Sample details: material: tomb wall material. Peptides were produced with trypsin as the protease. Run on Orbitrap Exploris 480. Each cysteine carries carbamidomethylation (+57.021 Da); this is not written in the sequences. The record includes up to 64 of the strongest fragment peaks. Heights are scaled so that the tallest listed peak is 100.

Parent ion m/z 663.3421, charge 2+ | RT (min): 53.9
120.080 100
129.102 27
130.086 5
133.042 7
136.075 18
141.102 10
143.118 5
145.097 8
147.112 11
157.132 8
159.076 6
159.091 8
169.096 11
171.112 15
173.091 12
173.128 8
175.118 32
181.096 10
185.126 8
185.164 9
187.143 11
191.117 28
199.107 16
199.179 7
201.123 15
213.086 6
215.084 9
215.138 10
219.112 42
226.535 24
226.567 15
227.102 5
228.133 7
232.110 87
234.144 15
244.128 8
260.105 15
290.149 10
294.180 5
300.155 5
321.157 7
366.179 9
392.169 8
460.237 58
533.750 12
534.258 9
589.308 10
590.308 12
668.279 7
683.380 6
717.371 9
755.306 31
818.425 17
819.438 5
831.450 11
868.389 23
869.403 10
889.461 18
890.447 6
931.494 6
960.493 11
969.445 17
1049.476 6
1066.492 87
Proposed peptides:
1. FAFAATTGVPESK (0.99)
Elemental formula: C61H92N14O19 | Monoisotopic mass: 1324.6663 Da | Precursor mass error: +2.5 ppm | Cleavages seen: 8 of 12 | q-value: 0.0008 | Order taken from the database: F1-A2, T7-V9, P10-E11
Fragment ions:
120.080,Imm-F
129.102,y1-H2O
130.086,y1-NH3
147.112,y1
191.117,a2
219.112,b2
234.144,y2
244.128,internal AAT
290.149,internal AFA
300.155,y6-NH3++
366.179,b3
460.237,y4
717.371,y7
818.425,y8
889.461,y9
960.493,y10